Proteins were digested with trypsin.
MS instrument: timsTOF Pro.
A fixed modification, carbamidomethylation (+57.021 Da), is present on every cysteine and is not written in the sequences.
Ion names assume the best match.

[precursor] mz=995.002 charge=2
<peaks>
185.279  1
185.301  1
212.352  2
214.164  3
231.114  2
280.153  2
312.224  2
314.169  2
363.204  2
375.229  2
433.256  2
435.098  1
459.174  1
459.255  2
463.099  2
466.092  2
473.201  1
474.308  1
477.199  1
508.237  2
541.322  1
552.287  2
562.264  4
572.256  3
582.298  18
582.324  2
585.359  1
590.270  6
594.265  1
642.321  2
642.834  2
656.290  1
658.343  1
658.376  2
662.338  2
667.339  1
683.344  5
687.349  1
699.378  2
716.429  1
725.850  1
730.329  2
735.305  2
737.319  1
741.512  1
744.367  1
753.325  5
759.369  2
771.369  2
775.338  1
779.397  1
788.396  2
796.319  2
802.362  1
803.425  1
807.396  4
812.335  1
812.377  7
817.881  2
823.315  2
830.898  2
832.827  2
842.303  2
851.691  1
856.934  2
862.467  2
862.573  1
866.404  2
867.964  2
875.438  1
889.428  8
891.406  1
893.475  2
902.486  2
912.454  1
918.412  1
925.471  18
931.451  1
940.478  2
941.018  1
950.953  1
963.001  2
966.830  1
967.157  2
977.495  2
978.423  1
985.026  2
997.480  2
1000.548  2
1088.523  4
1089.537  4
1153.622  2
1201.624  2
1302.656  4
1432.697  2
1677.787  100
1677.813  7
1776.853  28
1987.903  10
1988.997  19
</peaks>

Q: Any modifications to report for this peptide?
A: Yes, the peptide carries oxidation on M6.

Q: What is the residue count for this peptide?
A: 16 residues.

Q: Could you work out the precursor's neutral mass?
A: 1987.989 Da, which is the difference m/z − 1.00728 multiplied by 2.

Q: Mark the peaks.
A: y13 1677.787, y14 1776.853, precursor 1988.997, y4 582.298, y7 925.471, y6 812.377, internal-PMM[Oxidation]TLY 753.325, y5 683.344, y8 1088.523, y10 1302.656, b7 788.396, b3 312.224, b9-CH4SO 1000.548, y10-H2O^2+ 642.834, precursor-CH4SO^2+ 963.001, y9 1201.624, b6 687.349

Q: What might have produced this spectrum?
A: VIVPMM[Oxidation]TLYLETPYFR
Conf.: 0.85
Could also be: VIVPM[Oxidation]MTLYLETPYFR, probability 0.15